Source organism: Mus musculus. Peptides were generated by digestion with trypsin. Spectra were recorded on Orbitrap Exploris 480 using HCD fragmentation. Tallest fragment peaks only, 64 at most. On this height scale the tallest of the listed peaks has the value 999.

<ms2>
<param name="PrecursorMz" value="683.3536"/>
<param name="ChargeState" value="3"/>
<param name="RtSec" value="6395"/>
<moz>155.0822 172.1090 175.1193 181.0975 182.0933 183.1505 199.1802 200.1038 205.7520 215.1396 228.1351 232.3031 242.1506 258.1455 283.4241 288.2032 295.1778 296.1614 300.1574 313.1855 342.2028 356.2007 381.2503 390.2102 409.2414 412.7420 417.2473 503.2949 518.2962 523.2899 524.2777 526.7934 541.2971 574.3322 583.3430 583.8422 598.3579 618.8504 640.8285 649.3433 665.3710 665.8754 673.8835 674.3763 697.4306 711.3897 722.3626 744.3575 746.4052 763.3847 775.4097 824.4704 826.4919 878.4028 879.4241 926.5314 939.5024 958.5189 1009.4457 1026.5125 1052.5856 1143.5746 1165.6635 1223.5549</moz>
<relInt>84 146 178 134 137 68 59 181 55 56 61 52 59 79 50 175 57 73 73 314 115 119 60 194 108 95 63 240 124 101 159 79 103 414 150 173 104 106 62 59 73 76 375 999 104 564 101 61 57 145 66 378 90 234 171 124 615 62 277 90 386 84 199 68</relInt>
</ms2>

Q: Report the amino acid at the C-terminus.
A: R, that is, arginine.

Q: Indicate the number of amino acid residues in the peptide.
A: Residues: 17.

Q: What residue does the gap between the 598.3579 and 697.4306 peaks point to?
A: Difference 99.0727, in line with valine (V) (residue mass 99.0684).

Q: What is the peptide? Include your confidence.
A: KELVQVQTLMDNMTLER
Match confidence: 99%
Runners-up: none close

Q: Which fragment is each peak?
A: 175.1193: y1 | 258.1455: b2 | 417.2473: y3 | 518.2962: y4 | 598.3579: b5 | 649.3433: y5 | 697.4306: b6 | 763.3847: y6 | 878.4028: y7 | 926.5314: b8 | 1009.4457: y8

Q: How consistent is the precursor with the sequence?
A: The expected m/z is 683.3553, making the error -2.5 ppm.

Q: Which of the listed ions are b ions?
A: b2, b5, b6 and b8.